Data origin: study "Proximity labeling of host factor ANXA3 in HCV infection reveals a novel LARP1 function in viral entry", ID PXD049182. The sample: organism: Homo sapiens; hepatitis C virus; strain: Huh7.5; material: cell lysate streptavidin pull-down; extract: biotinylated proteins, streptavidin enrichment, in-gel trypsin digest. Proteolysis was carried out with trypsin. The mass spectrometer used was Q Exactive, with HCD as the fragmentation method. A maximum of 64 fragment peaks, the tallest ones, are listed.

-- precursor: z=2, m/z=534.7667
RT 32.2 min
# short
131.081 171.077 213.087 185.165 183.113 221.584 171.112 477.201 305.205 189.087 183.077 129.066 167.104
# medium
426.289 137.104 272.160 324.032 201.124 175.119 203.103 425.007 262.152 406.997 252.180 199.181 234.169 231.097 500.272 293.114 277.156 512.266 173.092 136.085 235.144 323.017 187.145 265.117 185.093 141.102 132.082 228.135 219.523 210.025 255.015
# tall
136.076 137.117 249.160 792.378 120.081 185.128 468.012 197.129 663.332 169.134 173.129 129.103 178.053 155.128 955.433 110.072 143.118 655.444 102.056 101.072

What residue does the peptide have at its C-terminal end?
It is arginine (R).

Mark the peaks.
y1: 185.128
y2: 272.160
y4: 500.272
y5: 663.332
y6: 792.378
b2: 277.156
a2: 249.160
imm E: 102.056
imm Y: 136.076

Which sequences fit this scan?
IYEYVESR[Label:13C(6)15N(4)] (99%)